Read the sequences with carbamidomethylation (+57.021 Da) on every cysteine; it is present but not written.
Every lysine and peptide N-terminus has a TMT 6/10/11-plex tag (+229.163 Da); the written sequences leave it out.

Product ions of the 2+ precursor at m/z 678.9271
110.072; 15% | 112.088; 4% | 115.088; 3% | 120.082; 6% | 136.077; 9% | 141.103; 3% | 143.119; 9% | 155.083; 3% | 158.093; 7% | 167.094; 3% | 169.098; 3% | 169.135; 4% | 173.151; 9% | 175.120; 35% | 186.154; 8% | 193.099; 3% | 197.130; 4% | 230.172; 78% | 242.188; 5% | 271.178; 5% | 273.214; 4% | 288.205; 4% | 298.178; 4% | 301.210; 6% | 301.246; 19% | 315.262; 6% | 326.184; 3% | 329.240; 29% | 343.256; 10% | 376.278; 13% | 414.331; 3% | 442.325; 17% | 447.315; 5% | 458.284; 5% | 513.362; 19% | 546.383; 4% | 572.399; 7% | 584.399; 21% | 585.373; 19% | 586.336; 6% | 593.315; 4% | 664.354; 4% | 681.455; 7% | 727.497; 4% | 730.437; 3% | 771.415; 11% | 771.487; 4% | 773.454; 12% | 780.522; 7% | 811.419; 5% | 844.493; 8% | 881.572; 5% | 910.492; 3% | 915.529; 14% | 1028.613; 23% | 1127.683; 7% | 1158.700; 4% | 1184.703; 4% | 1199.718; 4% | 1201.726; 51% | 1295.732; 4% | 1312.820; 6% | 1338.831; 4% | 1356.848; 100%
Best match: VLAAPVTSTLR (prob. 99%)
Chemical formula: C58[13C]4H110N15[15N]O17
Monoisotopic mass: 1355.8339 Da
Share of listed intensity explained: 59%
Cleavages seen: 9 of 10
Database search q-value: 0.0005
Observed mass: 1355.840 Da
Order not fixed by the main ion series: S8-T9
What each peak is:
110.072; 15% "?" | 112.088; 4% "R-NH3 immonium" | 115.088; 3% "?" | 120.082; 6% "?" | 136.077; 9% "?" | 141.103; 3% "?" | 143.119; 9% "?" | 155.083; 3% "?" | 158.093; 7% "y1-NH3" | 167.094; 3% "?" | 169.098; 3% "?" | 169.135; 4% "?" | 173.151; 9% "?" | 175.120; 35% "y1" | 186.154; 8% "?" | 193.099; 3% "?" | 197.130; 4% "?" | 230.172; 78% "whole tag" | 242.188; 5% "?" | 271.178; 5% "y2-NH3" | 273.214; 4% "?" | 288.205; 4% "y2" | 298.178; 4% "internal-PVT" | 301.210; 6% "?" | 301.246; 19% "a1" | 315.262; 6% "?" | 326.184; 3% "?" | 329.240; 29% "b1" | 343.256; 10% "?" | 376.278; 13% "?" | 414.331; 3% "a2" | 442.325; 17% "b2" | 447.315; 5% "?" | 458.284; 5% "?" | 513.362; 19% "b3" | 546.383; 4% "?" | 572.399; 7% "?" | 584.399; 21% "b4" | 585.373; 19% "?" | 586.336; 6% "?" | 593.315; 4% "?" | 664.354; 4% "?" | 681.455; 7% "b5" | 727.497; 4% "?" | 730.437; 3% "?" | 771.415; 11% "?" | 771.487; 4% "?" | 773.454; 12% "y7" | 780.522; 7% "b6" | 811.419; 5% "?" | 844.493; 8% "y8" | 881.572; 5% "b7" | 910.492; 3% "?" | 915.529; 14% "y9" | 1028.613; 23% "y10" | 1127.683; 7% "?" | 1158.700; 4% "?" | 1184.703; 4% "?" | 1199.718; 4% "?" | 1201.726; 51% "?" | 1295.732; 4% "?" | 1312.820; 6% "?" | 1338.831; 4% "?" | 1356.848; 100% "precursor"

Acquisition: Sample origin: Cupriavidus necator H16. Protein digestion was performed with trypsin. Spectrometer: Q Exactive. Fragment m/z values are singly charged equivalents where a charge could be assigned, and as recorded otherwise.